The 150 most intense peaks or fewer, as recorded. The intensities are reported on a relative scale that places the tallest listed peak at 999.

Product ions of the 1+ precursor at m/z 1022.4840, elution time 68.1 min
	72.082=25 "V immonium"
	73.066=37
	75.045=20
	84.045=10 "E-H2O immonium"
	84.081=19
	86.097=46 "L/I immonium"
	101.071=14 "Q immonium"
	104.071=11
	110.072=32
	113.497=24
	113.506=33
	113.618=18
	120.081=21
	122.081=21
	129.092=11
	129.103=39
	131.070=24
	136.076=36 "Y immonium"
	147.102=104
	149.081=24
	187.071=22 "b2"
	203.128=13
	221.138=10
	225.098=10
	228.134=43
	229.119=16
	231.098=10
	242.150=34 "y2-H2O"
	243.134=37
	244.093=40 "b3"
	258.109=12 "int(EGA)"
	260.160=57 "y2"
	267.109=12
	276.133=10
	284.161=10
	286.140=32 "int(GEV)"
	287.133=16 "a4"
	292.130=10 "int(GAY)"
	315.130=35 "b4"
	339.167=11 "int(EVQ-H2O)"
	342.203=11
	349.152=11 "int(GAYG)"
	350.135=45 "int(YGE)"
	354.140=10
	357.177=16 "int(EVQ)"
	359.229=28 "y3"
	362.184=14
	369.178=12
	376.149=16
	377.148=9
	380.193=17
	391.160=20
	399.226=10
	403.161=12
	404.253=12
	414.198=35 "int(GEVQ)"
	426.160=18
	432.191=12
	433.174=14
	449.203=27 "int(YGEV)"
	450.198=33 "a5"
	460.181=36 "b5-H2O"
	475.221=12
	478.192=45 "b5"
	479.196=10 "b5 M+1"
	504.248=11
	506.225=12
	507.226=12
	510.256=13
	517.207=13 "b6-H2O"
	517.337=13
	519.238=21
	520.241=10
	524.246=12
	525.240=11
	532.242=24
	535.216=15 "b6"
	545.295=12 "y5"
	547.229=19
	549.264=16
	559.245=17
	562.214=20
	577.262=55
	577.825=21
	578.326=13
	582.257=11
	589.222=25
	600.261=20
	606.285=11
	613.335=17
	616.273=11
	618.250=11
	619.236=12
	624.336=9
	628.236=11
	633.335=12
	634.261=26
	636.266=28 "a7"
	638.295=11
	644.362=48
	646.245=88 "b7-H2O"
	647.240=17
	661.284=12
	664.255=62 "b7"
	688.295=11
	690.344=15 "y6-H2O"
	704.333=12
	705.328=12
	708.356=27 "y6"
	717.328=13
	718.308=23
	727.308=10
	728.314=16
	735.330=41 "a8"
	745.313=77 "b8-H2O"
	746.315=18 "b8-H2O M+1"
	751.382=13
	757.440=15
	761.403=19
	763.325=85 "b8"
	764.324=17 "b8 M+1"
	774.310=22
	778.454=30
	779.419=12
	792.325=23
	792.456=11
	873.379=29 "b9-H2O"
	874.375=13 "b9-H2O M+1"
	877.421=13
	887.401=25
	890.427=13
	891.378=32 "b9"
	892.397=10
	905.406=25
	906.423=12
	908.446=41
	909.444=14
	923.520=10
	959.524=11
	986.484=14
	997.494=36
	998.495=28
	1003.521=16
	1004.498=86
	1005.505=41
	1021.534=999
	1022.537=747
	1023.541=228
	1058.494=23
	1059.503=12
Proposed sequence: GEGAYGEVQL
Assignment confidence: 0.99
Molecular formula: C44H67N11O17 | Monoisotopic mass: 1021.4716 Da | Share of listed intensity explained: 24% | Species: Homo sapiens | Precursor neutral mass: 1021.477 Da

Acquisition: The biological source of the sample is Homo sapiens. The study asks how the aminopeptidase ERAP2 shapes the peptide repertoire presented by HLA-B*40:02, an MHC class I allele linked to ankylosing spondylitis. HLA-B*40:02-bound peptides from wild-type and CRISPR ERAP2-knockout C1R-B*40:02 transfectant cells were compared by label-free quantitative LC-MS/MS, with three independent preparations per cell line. There was no protease digestion in this experiment. The instrument in this experiment was Q Exactive; ions were fragmented by HCD.